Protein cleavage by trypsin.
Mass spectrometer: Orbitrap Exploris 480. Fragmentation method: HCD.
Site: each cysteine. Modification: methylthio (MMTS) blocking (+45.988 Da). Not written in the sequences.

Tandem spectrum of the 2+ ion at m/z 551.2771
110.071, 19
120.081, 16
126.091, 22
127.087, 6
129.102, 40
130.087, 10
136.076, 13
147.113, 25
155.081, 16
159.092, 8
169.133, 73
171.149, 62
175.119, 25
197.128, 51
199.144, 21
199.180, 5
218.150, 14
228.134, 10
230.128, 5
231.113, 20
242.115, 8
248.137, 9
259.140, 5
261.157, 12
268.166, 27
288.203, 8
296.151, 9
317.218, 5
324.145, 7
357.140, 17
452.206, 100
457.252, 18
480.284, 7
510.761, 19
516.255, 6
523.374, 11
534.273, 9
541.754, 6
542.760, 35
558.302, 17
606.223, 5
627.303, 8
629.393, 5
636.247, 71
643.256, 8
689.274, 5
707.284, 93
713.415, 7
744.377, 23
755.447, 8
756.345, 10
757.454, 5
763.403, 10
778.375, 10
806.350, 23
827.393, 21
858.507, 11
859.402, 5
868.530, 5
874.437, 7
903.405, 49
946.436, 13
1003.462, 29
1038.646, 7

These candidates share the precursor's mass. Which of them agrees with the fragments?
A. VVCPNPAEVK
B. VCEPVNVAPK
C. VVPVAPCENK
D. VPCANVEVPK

The answer is VVPVAPCENK, option C.

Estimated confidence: high
Interpreted peaks:
147.113,y1
261.157,y2
636.247,y5
707.284,y6
806.350,y7
903.405,y8
452.206,y8(2+)
199.144,b2
129.102,y1-18
130.087,y1-17
689.274,y6-18
171.149,a2
542.760,p-17(2+)
169.133,int(VP-28)
197.128,int(VP)
268.166,int(PVA)
643.256,int(PVAPCE)